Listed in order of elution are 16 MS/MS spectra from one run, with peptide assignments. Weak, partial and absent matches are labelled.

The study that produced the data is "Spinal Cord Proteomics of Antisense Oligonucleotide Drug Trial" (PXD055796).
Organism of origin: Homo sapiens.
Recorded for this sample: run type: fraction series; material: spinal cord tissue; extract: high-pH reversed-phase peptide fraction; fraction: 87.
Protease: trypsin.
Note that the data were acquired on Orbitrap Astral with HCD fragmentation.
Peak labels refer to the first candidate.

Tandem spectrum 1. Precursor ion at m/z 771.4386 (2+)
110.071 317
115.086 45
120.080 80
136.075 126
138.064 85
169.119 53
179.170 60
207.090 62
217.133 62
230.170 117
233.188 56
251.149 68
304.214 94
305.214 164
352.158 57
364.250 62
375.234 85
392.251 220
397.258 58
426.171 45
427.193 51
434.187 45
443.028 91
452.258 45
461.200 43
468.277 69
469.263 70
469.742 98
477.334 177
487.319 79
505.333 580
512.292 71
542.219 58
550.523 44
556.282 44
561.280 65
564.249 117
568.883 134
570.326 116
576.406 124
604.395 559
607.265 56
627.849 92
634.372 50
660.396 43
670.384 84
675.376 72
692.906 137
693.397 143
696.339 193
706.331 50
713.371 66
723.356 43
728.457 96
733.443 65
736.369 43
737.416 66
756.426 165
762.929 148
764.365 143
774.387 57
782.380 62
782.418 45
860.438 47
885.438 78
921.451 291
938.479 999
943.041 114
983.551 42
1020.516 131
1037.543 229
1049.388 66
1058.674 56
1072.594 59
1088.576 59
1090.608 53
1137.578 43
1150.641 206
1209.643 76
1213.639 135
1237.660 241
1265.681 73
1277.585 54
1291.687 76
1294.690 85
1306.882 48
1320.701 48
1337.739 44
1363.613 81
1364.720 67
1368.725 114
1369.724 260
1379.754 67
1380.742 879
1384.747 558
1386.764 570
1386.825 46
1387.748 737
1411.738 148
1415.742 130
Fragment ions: 375.234 -> y3; 512.292 -> y4; 713.371 -> y7; 938.479 -> y9; 469.742 -> y9^2; 1037.543 -> y10; 1150.641 -> y11; 392.251 -> b1; 505.333 -> b2; 604.395 -> b3; 627.849 -> b10^2; 696.339 -> y7-17; 921.451 -> y9-17; 1020.516 -> y10-17; 487.319 -> b2-18; 1237.660 -> b10-17; 675.376 -> b11-18^2; 364.250 -> a1; 477.334 -> a2; 576.406 -> a3; 762.929 -> precursor-17^2; 427.193 -> internal PQGGS; 564.249 -> internal PQGGSH; 110.071 -> imm(H); 305.214 -> whole tag
Assignment: [TMTpro]-SIVPQGGSHSLR
P(correct): 0.99
Other contenders: none close
Order not fixed by the main ion series: P4-Q5, G6-S8, L11-R12

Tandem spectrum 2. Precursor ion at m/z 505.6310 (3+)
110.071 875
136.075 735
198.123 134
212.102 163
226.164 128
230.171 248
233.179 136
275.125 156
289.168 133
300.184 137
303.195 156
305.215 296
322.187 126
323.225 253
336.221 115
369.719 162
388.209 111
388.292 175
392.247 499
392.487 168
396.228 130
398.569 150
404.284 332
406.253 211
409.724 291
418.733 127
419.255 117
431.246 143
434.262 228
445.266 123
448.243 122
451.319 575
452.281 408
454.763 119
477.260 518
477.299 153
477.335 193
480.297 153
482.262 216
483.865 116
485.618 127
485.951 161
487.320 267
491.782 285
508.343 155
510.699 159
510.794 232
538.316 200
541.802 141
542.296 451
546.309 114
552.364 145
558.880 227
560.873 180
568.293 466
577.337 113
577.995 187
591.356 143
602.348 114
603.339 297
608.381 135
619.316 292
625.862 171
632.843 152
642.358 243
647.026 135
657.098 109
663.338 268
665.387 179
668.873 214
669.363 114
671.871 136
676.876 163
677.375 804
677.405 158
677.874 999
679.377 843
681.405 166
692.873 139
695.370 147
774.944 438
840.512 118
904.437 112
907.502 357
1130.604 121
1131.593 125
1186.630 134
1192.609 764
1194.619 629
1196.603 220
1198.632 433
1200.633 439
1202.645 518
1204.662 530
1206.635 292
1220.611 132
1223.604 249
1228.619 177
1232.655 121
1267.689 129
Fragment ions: 451.319 -> y1; 226.164 -> y1^2; 552.364 -> y2; 681.405 -> y3; 907.502 -> y5; 452.281 -> b1; 608.381 -> b2; 482.262 -> b5^2; 591.356 -> b2-17; 305.215 -> whole tag
Assignment: [TMTpro]-FRPEETK[TMTpro]
P(correct): 0.60
Other contenders: none close

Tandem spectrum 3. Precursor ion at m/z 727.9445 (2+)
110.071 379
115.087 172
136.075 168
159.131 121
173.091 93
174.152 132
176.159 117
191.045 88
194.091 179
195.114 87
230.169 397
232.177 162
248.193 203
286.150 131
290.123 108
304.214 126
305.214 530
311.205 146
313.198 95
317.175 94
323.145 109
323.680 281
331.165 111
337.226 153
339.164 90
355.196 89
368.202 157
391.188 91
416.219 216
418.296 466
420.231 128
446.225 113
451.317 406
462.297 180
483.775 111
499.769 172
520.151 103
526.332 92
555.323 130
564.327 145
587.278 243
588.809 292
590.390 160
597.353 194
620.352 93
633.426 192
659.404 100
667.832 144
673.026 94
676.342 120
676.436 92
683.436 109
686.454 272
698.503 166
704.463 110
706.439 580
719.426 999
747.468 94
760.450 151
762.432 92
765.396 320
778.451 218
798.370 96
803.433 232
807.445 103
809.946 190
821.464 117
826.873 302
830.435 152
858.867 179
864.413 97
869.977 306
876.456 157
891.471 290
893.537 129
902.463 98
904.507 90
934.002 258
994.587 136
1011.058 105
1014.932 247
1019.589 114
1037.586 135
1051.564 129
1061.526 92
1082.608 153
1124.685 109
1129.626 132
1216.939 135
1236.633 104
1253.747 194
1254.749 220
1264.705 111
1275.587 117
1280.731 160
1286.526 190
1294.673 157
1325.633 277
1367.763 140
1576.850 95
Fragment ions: no assignments
Assignment: no reliable match

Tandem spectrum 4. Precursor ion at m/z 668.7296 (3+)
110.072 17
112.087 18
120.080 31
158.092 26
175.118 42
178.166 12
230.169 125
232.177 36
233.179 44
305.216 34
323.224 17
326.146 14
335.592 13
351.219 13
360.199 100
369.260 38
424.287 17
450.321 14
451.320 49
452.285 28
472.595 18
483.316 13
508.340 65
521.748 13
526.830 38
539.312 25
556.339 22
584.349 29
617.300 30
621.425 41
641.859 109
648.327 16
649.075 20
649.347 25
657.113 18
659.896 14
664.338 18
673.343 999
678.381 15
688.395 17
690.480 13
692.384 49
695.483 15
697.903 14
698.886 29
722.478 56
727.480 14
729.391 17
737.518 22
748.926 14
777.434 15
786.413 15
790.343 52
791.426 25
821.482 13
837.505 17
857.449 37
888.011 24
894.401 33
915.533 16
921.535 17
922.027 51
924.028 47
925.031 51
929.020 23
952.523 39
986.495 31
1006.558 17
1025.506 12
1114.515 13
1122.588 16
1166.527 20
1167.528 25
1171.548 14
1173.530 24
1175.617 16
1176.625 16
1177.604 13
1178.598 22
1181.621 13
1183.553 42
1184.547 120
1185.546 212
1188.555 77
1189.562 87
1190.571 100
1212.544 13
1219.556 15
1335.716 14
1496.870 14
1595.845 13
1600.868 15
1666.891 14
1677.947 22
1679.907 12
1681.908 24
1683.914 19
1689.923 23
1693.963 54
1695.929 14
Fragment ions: no assignments
Assignment: unidentified

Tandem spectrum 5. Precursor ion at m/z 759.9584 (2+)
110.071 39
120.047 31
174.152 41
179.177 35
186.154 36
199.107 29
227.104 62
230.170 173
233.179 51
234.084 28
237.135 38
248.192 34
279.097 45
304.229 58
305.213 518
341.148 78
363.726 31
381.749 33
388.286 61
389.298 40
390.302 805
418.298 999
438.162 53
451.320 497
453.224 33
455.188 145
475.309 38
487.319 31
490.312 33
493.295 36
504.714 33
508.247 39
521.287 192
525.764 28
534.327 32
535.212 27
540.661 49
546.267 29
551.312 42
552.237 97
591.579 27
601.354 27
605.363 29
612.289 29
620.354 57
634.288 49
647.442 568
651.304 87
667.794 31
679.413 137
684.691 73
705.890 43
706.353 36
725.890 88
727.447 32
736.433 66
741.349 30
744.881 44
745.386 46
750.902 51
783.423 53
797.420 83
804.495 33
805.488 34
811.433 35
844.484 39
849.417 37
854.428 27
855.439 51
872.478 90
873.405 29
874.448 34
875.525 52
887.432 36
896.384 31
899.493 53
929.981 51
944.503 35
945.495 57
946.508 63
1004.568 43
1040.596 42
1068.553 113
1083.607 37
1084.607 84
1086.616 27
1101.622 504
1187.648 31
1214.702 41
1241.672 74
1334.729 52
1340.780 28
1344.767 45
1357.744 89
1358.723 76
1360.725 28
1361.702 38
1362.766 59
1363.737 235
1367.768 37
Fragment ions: 451.320 -> y1; 647.442 -> y3; 875.525 -> y5; 1004.568 -> y6; 1101.622 -> y7; 551.312 -> y7^2; 418.298 -> b1; 872.478 -> b5; 1083.607 -> y7-18; 390.302 -> a1; 844.484 -> a5; 199.107 -> internal PE-28; 227.104 -> internal PE; 341.148 -> internal PEN; 455.188 -> internal PENN; 552.237 -> internal PENNP; 305.213 -> whole tag
Assignment: [TMTpro]-IPENNPVK[TMTpro]
P(correct): 0.50
Other contenders: none close

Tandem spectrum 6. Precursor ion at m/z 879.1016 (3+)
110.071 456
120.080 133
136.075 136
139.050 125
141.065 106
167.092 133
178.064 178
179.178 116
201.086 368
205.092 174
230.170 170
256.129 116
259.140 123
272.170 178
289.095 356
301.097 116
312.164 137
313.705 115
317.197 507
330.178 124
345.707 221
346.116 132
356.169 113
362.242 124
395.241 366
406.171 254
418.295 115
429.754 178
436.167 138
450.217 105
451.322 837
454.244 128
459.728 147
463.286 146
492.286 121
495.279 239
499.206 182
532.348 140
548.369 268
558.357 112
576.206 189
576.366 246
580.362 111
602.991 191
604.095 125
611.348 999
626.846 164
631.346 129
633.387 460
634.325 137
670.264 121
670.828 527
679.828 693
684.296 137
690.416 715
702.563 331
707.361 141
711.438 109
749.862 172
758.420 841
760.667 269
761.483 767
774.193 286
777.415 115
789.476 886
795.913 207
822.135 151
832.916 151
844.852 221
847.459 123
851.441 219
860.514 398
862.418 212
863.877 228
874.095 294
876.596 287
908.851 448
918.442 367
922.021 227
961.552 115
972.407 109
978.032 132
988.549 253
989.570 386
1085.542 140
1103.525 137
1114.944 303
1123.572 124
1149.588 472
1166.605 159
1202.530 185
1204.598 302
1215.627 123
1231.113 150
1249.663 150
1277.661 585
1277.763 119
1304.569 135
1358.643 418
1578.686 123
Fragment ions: no assignments
Assignment: no confident match

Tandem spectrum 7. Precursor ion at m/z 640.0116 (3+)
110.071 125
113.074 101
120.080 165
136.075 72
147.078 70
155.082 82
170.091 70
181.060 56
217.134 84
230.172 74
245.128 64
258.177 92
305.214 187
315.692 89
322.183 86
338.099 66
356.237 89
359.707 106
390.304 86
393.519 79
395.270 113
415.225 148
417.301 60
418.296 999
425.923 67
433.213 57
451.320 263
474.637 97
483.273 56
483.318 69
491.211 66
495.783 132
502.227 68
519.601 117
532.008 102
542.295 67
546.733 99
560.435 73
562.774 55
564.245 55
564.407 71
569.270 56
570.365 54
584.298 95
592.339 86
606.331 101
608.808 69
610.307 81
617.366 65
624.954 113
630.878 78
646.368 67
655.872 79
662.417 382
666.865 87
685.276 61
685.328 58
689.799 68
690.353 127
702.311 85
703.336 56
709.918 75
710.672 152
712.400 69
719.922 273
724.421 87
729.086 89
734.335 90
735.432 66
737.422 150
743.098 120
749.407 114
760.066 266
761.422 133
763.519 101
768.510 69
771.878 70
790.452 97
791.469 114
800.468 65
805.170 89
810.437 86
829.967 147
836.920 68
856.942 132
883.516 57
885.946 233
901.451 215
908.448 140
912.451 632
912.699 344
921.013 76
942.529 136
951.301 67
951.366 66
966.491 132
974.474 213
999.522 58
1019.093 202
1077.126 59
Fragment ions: 451.320 -> y1; 712.400 -> y3; 999.522 -> y6; 418.296 -> b1; 662.417 -> b3; 791.469 -> b4; 735.432 -> y4-64; 390.304 -> a1; 120.080 -> imm(F); 305.214 -> whole tag
Assignment: [TMTpro]-LPFEQAESNM[Oxidation]K[TMTpro]
P(correct): 0.98
Other contenders: none close
Order not fixed by the main ion series: P2-F3, A6-S8, N9-M10

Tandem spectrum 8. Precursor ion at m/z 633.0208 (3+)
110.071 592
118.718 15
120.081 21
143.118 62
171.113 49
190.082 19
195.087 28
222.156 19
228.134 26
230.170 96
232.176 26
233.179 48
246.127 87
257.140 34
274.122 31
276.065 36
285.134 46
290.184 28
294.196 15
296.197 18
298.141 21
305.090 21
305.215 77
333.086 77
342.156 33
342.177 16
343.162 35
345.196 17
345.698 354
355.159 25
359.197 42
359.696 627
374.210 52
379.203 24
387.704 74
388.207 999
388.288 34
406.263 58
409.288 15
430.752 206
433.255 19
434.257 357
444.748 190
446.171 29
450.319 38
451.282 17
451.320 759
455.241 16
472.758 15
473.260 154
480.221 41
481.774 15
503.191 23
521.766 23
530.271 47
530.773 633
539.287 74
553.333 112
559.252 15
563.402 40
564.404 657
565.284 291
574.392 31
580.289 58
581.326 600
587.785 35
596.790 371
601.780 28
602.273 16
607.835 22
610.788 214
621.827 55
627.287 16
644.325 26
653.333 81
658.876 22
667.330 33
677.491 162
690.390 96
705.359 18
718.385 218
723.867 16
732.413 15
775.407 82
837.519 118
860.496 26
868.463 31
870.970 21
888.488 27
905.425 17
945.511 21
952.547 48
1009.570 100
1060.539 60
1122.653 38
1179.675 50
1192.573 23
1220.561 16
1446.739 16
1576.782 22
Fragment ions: 451.320 -> y1; 564.404 -> y2; 677.491 -> y3; 837.519 -> y4; 952.547 -> y5; 1009.570 -> y6; 1122.653 -> y7; 1179.675 -> y8; 658.876 -> y9^2; 434.257 -> b1; 581.326 -> b2; 718.385 -> b3; 359.696 -> b3^2; 775.407 -> b4; 388.207 -> b4^2; 888.488 -> b5; 444.748 -> b5^2; 945.511 -> b6; 473.260 -> b6^2; 1060.539 -> b7; 530.773 -> b7^2; 1220.561 -> b8; 610.788 -> b8^2; 667.330 -> b9^2; 1446.739 -> b10; 723.867 -> b10^2; 379.203 -> b4-18^2; 521.766 -> b7-18^2; 601.780 -> b8-18^2; 406.263 -> a1; 553.333 -> a2; 690.390 -> a3; 860.496 -> a5; 1192.573 -> a8; 143.118 -> internal GL-28; 171.113 -> internal GL; 195.087 -> internal HG; 228.134 -> internal GLG; 246.127 -> internal C[Carbamidomethyl]I-28; 257.140 -> internal FH-28; 274.122 -> internal C[Carbamidomethyl]I; 276.065 -> internal DC[Carbamidomethyl]; 285.134 -> internal FH; 333.086 -> internal GDC[Carbamidomethyl]; 342.156 -> internal FHG; 343.162 -> internal GLGD; 446.171 -> internal LGDC[Carbamidomethyl]; 455.241 -> internal FHGL; 110.071 -> imm(H); 120.081 -> imm(F); 305.215 -> whole tag
Assignment: [TMTpro]-EFHGLGDC[Carbamidomethyl]IIK[TMTpro]
P(correct): 0.99
Other contenders: none close
Order not fixed by the main ion series: none

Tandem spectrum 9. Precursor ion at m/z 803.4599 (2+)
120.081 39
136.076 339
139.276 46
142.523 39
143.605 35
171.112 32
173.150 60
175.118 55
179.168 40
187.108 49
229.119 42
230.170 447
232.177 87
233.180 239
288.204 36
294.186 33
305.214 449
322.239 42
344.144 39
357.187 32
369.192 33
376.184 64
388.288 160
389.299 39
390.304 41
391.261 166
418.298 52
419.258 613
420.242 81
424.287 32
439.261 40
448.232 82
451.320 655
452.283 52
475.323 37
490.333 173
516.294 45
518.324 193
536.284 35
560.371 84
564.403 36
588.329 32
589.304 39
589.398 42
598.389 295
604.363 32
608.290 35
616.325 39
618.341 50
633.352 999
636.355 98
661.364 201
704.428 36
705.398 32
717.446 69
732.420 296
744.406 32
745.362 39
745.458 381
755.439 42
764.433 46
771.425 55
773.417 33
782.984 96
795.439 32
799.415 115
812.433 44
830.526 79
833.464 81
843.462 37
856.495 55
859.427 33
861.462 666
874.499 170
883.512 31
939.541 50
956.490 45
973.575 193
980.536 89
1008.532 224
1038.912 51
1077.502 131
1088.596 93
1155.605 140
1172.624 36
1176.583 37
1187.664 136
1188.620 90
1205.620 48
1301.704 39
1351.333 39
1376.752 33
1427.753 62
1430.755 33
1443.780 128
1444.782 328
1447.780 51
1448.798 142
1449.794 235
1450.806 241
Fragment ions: 451.320 -> y1; 598.389 -> y2; 745.458 -> y3; 874.499 -> y4; 973.575 -> y5; 1088.596 -> y6; 1187.664 -> y7; 419.258 -> b1; 518.324 -> b2; 633.352 -> b3; 732.420 -> b4; 861.462 -> b5; 1008.532 -> b6; 1155.605 -> b7; 856.495 -> y4-18; 536.284 -> y6-17^2; 616.325 -> b3-17; 843.462 -> b5-18; 391.261 -> a1; 490.333 -> a2; 704.428 -> a4; 833.464 -> a5; 980.536 -> a6; 229.119 -> internal VE; 344.144 -> internal DVE; 376.184 -> internal VEF; 120.081 -> imm(F); 305.214 -> whole tag
Assignment: [TMTpro]-NVDVEFFK[TMTpro]
P(correct): 0.99
Other contenders: none close
Order not fixed by the main ion series: none

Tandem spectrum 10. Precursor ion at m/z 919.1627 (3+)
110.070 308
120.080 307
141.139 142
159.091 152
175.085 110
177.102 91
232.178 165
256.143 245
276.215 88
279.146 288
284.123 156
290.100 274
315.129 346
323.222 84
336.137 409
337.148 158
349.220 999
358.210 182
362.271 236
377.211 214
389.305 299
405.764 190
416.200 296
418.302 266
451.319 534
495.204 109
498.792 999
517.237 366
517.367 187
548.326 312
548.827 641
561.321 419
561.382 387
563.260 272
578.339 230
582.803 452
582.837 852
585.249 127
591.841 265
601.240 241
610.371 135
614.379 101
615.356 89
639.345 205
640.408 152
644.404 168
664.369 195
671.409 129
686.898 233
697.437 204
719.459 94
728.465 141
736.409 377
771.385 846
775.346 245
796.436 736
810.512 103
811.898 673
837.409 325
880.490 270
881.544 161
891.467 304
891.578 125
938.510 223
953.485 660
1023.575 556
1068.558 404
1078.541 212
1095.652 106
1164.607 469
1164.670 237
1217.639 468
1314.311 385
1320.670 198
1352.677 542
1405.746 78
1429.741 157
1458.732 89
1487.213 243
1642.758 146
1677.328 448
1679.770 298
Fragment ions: 451.319 -> y1; 938.510 -> y6; 1164.607 -> y8; 582.803 -> y8^2; 697.437 -> b4; 349.220 -> b4^2; 810.512 -> b5; 405.764 -> b5^2; 881.544 -> b6; 498.792 -> b7^2; 1095.652 -> b8; 548.326 -> b8^2; 591.841 -> b9^2; 796.436 -> b12^2; 1164.670 -> b9-18; 582.837 -> b9-18^2; 664.369 -> b10-18^2; 284.123 -> internal PEG; 110.070 -> imm(H); 120.080 -> imm(F)
Assignment: [TMTpro]-VGVHIADVSYFVPEGSDLDK[TMTpro]
P(correct): 0.90
Other contenders: none close
Order not fixed by the main ion series: V1-H4, Y10-V12, P13-E14, G15-D19

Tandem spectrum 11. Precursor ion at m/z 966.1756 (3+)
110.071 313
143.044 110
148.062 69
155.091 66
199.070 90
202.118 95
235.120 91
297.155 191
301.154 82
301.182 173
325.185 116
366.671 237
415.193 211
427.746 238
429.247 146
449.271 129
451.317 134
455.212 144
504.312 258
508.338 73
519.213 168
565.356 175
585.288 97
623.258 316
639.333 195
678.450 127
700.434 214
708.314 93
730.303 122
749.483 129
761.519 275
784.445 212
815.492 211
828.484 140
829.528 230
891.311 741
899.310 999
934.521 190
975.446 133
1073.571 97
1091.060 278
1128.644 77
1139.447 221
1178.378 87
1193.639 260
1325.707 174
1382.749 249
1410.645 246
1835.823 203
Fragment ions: no assignments
Assignment: no peptide assigned

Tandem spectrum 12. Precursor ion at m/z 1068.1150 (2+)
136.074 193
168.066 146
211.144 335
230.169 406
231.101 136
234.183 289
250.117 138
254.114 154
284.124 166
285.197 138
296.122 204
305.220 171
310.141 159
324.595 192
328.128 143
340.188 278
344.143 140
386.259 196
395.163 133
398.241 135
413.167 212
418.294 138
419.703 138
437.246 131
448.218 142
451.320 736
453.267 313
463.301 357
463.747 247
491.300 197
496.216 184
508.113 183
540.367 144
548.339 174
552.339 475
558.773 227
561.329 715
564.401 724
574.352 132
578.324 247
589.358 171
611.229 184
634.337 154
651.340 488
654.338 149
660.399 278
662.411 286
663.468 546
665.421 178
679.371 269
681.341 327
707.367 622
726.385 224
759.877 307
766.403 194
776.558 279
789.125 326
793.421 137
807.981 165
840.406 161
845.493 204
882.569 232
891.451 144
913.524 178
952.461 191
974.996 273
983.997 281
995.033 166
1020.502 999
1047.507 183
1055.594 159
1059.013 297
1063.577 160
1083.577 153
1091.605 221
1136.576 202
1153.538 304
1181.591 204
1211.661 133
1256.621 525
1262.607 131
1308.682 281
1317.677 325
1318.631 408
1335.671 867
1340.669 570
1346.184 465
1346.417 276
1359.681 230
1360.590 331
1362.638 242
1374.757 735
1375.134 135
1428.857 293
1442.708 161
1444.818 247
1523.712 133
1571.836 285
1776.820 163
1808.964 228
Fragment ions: 451.320 -> y1; 564.401 -> y2; 663.468 -> y3; 776.558 -> y4; 1428.857 -> y10; 491.300 -> b1; 578.324 -> b2; 707.367 -> b3; 891.451 -> b5; 1020.502 -> b6; 1359.681 -> b9; 1571.836 -> b11; 463.301 -> a1; 679.371 -> a3; 340.188 -> internal EPL; 453.267 -> internal PLEL; 552.339 -> internal PLELV; 665.421 -> internal PLELVI
Assignment: [TMTpro]-WSEPSEPLELVIK[TMTpro]
P(correct): 0.99
Other contenders: none close
Order not fixed by the main ion series: P4-S5, P7-E9

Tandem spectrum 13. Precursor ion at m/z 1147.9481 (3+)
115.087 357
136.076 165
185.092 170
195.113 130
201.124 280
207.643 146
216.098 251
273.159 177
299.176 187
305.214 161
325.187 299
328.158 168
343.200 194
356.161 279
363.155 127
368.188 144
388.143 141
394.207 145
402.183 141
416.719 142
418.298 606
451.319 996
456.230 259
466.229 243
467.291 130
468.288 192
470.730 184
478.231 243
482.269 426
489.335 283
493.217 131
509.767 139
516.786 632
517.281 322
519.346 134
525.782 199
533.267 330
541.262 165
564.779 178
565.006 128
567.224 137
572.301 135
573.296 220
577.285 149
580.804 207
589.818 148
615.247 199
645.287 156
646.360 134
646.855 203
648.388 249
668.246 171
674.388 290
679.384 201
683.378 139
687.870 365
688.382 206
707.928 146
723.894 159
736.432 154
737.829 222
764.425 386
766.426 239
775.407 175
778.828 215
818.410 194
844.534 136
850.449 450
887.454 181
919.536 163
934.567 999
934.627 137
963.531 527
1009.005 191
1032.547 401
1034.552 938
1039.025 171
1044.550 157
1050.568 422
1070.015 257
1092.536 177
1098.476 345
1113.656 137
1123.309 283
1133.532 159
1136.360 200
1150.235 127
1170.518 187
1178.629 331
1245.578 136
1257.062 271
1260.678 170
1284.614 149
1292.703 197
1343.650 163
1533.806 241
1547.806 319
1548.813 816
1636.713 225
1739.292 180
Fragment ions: no assignments
Assignment: no peptide assigned

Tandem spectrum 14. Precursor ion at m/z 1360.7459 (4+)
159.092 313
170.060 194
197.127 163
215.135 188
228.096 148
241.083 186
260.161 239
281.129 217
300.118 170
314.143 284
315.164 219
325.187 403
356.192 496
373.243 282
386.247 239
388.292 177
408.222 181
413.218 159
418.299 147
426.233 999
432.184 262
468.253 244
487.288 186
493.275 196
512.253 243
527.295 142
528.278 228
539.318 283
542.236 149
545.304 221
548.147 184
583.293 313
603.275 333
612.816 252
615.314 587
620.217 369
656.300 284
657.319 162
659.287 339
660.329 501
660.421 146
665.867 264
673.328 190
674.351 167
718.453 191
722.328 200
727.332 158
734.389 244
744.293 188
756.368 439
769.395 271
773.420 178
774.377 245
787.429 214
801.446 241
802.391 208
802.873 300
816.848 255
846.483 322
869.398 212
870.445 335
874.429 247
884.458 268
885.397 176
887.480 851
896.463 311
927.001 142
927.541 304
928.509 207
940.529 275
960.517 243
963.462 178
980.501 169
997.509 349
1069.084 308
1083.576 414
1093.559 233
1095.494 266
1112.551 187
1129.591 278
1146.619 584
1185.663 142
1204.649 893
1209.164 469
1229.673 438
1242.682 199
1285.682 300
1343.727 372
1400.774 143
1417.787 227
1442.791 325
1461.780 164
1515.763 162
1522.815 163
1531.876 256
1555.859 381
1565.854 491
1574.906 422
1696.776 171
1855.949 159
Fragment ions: no assignments
Assignment: no reliable match

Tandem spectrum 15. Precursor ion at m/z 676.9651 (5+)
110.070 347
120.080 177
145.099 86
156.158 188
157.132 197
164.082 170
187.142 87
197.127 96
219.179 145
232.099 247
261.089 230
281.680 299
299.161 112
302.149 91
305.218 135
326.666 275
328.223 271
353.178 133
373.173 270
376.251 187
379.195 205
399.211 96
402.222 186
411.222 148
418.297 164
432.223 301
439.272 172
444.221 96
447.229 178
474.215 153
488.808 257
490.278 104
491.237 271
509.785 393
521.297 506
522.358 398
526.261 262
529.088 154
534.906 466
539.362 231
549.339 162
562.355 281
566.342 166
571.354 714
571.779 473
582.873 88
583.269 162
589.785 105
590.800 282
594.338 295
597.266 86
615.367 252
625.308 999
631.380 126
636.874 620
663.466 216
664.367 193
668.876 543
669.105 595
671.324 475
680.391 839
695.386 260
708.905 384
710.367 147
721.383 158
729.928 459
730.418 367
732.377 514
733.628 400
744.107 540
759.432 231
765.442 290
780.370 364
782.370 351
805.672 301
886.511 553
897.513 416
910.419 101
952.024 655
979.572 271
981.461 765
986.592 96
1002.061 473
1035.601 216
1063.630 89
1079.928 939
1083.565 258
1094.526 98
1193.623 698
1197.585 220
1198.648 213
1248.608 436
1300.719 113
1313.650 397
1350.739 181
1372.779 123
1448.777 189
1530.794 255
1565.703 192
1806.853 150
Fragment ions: 571.354 -> y4^2; 636.874 -> y5^2; 680.391 -> y6^2; 729.928 -> y7^2; 765.442 -> y8^2; 886.511 -> y10^2; 1300.719 -> y18^2; 521.297 -> b2; 910.419 -> b5; 981.461 -> b6; 1094.526 -> b7; 562.355 -> y2-18; 281.680 -> y2-18^2; 1248.608 -> b9-18
Assignment: [TMTpro]-SEMEEALTAITEELAVSMK[TMTpro]EEK[TMTpro]
P(correct): 0.99
Other contenders: none close
Order not fixed by the main ion series: S1-E2, M3-E4, T8-E12, E13-L14, K19-K22

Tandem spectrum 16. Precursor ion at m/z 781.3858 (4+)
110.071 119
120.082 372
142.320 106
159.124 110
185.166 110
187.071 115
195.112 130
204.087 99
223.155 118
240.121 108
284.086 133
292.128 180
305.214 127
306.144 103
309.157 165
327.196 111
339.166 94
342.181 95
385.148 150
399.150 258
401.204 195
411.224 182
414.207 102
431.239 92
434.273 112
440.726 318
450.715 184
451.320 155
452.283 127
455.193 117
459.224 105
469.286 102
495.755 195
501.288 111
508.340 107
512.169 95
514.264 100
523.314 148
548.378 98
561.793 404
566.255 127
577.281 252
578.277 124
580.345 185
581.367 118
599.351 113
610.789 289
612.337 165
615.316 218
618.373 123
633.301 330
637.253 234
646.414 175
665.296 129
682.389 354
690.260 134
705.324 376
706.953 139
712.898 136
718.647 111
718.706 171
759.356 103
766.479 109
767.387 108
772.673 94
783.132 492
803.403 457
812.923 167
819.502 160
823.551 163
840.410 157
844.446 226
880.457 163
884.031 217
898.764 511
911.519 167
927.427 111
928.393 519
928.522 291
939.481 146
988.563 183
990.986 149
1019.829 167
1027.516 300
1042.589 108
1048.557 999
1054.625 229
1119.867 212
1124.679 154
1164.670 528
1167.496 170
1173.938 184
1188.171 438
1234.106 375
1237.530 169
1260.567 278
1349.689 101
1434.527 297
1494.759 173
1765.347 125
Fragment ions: 431.239 -> y3; 578.277 -> y4; 1237.530 -> y10; 452.283 -> b1; 580.345 -> b2; 880.457 -> b5; 1027.516 -> b6; 414.207 -> y3-17; 1260.567 -> y11-64; 120.082 -> imm(F); 305.214 -> whole tag
Assignment: [TMTpro]-FQQDGFLVLEGFLSAEEC[Carbamidomethyl]VAM[Oxidation]QQR
P(correct): 0.90
Other contenders: none close
Order not fixed by the main ion series: Q3-G5, L7-S14, A15-A20, Q22-R24